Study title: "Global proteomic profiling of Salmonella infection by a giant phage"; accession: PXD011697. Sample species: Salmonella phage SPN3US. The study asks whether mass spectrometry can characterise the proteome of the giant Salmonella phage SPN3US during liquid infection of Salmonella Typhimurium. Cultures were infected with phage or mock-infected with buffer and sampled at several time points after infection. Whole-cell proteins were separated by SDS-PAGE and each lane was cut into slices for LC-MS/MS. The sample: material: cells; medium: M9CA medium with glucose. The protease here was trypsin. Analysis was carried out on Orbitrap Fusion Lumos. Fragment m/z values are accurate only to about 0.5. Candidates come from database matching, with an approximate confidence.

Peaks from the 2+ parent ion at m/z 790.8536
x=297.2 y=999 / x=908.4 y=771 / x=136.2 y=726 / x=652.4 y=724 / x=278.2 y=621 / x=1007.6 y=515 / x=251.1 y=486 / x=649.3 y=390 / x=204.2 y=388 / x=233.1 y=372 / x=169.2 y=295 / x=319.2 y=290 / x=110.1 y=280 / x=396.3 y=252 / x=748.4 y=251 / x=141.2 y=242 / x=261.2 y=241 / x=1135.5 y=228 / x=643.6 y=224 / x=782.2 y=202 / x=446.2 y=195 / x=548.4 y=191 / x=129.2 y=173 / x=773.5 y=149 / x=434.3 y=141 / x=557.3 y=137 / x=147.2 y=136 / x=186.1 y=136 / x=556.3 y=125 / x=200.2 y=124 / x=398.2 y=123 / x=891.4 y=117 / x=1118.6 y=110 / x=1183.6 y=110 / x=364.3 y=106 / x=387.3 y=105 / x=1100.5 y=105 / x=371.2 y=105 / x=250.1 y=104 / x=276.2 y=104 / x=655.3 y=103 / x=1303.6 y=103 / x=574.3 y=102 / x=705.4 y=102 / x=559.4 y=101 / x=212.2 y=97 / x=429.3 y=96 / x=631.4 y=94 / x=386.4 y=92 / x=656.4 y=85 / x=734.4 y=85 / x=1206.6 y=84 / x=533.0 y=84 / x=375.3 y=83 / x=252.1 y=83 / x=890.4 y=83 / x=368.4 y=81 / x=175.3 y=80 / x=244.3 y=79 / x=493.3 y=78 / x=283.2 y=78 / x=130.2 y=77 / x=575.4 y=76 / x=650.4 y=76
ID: YNPAQVC(cam)VTNDN(deam)GK - 0.99
Modifications: carbamidomethylation on C7 and deamidation on N12
Monoisotopic mass: 1579.6937 Da
Precursor error: -0.6 ppm
Interpreted peaks:
- y1, 147.2
- y2, 204.2
- y3, 319.2
- y4, 434.3
- y5, 548.4
- y6, 649.3
- y7, 748.4
- y8, 908.4
- y9, 1007.6
- y10, 1135.5
- y11, 1206.6
- y12, 1303.6
- y12(2+), 652.4
- b2, 278.2
- b3, 375.3
- b4, 446.2
- b5, 574.3
- y1-18, 129.2
- y2-18, 186.1
- y8-18, 890.4
- y8-17, 891.4
- b2-17, 261.2
- b4-17, 429.3
- b5-18, 556.3
- b5-17, 557.3
- b6-18, 655.3
- a2, 250.1
- y6 M+1, 650.4